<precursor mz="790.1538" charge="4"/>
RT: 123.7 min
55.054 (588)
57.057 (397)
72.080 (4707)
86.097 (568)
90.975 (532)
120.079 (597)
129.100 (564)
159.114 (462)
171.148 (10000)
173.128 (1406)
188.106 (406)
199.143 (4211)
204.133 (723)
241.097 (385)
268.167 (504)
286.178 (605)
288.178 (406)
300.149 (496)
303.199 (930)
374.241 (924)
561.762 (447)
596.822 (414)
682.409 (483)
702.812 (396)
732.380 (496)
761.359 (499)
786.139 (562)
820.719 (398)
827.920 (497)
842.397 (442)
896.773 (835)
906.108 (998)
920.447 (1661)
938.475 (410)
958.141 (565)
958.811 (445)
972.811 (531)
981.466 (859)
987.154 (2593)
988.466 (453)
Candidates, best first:
#1 VVSLADIFEHVEGEEFGDFIELHK[Carbamyl]AVGK | 0.30
Fragment matches:
imm V	72.080
imm L/I	86.097
imm F	120.079
y1-H2O	129.100
a2	171.148
b2	199.143
y2	204.133
b3-H2O	268.167
b3	286.178
y3	303.199
y4	374.241
b11-H2O^2	596.822
y6	682.409
y21^3	820.719
y23^3	896.773
y24^3	920.447
y25^3	958.141
y26^3	987.154

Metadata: Sample organism: Haloferax mediterranei ATCC 33500. Conditions of this sample: strain: R-4 (ATCC 33500); material: membrane fraction (detergent micelles); genotype: wild type; treatment: anaerobic with 50 mM nitrate (denitrifying); time: 6 days anaerobic incubation; medium: 20% salt water with 0.5% yeast extract; extract: Triton X-100 solubilised membrane proteins; method: reversed-phase peptide LC, positive ESI QTOF, Auto MS/MS. Cleavage enzyme: trypsin. The experiment used CID for fragmentation.